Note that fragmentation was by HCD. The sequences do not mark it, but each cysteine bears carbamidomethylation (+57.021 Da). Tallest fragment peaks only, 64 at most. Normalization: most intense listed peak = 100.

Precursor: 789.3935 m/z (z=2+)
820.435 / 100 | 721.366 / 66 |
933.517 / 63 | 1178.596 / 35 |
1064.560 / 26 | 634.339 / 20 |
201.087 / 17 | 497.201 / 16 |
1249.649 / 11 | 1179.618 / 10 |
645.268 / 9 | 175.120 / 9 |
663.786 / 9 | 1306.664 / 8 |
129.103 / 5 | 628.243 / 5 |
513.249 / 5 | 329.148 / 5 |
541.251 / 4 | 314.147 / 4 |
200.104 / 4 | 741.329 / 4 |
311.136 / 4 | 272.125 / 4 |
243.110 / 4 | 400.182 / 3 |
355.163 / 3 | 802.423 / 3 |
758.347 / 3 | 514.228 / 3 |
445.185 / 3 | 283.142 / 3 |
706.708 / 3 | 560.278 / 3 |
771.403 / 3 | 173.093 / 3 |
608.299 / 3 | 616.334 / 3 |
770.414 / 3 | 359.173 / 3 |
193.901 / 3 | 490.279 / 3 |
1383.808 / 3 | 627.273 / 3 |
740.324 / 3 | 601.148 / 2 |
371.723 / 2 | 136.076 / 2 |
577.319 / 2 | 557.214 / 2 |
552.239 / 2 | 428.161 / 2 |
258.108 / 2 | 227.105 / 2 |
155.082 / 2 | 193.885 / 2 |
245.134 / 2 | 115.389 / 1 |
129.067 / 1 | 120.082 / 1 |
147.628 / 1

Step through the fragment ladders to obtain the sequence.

The precursor, m/z 789.3935 with charge state 2+, has neutral mass 1576.772 Da.

y series, reading in from the C-terminus, initial value water plus a proton (19.018):
y1 175.120: +156.102 = R
y ion 490.279: +315.159 = a gap (residues unknown)
y ion 577.319: +87.040 = S
y ion 634.339: +57.020 = G
y ion 721.366: +87.027 = S
y ion 820.435: +99.069 = V
y ion 933.517: +113.082 = L/I
y ion 1064.560: +131.043 = M
y ion 1178.596: +114.036 = N
y ion 1249.649: +71.053 = A
y ion 1306.664: +57.015 = G
Intact peptide (MH+) less the final y ion: 271.12 = a mass that would fit D + R

We read the b series from the N-terminus, starting from a proton (1.007):
b2 201.087: +200.080 = a mass that would fit A + E
b3 272.125: +71.038 = A
b4 329.148: +57.023 = G
b5 400.182: +71.034 = A
b6 514.228: +114.046 = N
b7 645.268: +131.040 = M
b8 758.347: +113.079 = L/I

What the steps support is [gap 200.080]AGANMLVSGS[gap 315.159]R; they leave the rest open. L stands for leucine or isoleucine, which have the same mass.

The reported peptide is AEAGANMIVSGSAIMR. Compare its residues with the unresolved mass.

Gap 200.080 -> AE (200.080)
Gap 315.159 -> AIM (315.162)
Total: 1576.770 Da calculated, 1576.772 Da from the precursor.

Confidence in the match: 99%
Peak labels: 175.12 [y1] | 490.28 [y4] | 577.32 [y5] | 634.34 [y6] | 721.37 [y7] | 820.44 [y8] | 933.52 [y9] | 1064.56 [y10] | 1178.60 [y11] | 1249.65 [y12] | 1306.66 [y13] | 201.09 [b2] | 272.13 [b3] | 329.15 [b4] | 400.18 [b5] | 514.23 [b6] | 645.27 [b7] | 758.35 [b8] | 560.28 [y5-17] | 616.33 [y6-18] | 802.42 [y8-18] | 311.14 [b4-18] | 497.20 [b6-17] | 628.24 [b7-17] | 741.33 [b8-17] | 173.09 [a2] | 129.07 [internal AG] | 200.10 [internal AGA] | 243.11 [internal GAN] | 245.13 [internal MI] | 258.11 [internal EAG] | 314.15 [internal AGAN] | 359.17 [internal NMI]